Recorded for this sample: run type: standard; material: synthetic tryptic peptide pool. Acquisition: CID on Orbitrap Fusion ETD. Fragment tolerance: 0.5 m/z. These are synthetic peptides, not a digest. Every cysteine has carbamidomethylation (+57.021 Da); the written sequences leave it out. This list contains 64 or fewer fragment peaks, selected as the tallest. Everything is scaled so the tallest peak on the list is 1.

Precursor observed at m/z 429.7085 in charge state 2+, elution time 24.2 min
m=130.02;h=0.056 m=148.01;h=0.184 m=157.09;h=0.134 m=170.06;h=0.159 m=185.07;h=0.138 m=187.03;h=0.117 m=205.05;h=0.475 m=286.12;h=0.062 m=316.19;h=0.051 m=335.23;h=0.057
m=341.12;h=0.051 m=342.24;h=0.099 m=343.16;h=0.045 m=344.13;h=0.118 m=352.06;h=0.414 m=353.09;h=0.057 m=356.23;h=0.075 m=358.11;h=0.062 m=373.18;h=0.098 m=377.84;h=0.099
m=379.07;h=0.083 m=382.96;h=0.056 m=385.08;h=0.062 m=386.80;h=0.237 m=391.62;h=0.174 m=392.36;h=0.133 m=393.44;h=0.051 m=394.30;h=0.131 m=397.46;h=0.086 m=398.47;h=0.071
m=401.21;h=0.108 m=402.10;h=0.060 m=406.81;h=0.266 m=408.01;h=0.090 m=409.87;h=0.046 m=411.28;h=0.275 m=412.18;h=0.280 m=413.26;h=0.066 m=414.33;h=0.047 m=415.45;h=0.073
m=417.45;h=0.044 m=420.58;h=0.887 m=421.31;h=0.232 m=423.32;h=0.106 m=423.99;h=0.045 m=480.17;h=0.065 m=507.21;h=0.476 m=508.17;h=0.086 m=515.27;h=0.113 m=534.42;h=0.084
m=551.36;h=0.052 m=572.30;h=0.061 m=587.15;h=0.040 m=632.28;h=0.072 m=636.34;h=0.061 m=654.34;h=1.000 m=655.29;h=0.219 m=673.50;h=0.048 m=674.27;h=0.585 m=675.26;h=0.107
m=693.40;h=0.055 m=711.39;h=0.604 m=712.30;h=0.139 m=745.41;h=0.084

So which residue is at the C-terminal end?
The residue is glutamate (E).

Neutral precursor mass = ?
Applying (m/z − 1.00728) × 2 yields 857.402 Da.

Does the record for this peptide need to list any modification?
No, none to report.

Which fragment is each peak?
130.02 -> y1-H2O, 148.01 -> y1, 157.09 -> a2, 185.07 -> b2, 187.03 -> y2-H2O, 205.05 -> y2, 352.06 -> y3, 353.09 -> y3 isotope, 394.30 -> y8²⁺, 420.58 -> precursor-H2O²⁺, 480.17 -> y5, 507.21 -> b6, 508.17 -> b6 isotope, 636.34 -> b7-H2O, 654.34 -> b7, 655.29 -> b7 isotope, 674.27 -> y7, 675.26 -> y7 isotope, 693.40 -> b8-H2O, 711.39 -> b8, 712.30 -> b8 isotope

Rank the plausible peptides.
ALGHGAFGE
Conf.: firm

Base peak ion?
The ion b7 accounts for m/z 654.34: the first 7 residues (ALGHGAF), charge 1+.

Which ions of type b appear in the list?
b2, b6, b7 and b8.